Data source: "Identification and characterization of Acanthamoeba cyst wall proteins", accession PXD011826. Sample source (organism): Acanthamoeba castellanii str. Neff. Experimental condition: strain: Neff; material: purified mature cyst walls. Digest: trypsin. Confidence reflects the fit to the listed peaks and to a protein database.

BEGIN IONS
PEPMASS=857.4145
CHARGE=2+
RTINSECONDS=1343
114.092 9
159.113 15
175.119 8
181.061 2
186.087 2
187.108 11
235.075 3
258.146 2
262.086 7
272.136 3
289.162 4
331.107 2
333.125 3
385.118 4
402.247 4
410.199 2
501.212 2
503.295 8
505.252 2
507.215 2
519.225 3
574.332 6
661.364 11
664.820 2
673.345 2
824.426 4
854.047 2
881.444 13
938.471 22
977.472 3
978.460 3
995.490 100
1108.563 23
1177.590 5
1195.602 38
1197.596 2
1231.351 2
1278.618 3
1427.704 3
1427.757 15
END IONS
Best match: SVANM[+15.9949]SLGGGYSATLNR
Confidence in the match: 99%
Could also be: none
Mods: oxidation on M5
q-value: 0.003
Protein match: Peptidase S8 and S53 subtilisin kexin sedolisin, putative (ACA1_222700, L8GS49)
Location: 249-265
Observed mass: 1712.814 Da
Order taken from the database: S1-V2, N4-M5, S6-L7
Peak assignments:
- 175.119: y1
- 289.162: y2
- 402.247: y3
- 503.295: y4
- 574.332: y5
- 661.364: y6
- 824.426: y7
- 881.444: y8
- 938.471: y9
- 995.490: y10
- 1195.602: y12
- 187.108: b2
- 258.146: b3
- 519.225: b5
- 272.136: y2-NH3
- 978.460: y10-NH3
- 1177.590: y12-H2O
- 501.212: b5-H2O
- 159.113: a2
- 186.087: internal-AN
- 235.075: internal-M[+15.9949]S
- 262.086: internal-NM[+15.9949]
- 333.125: internal-ANM[+15.9949]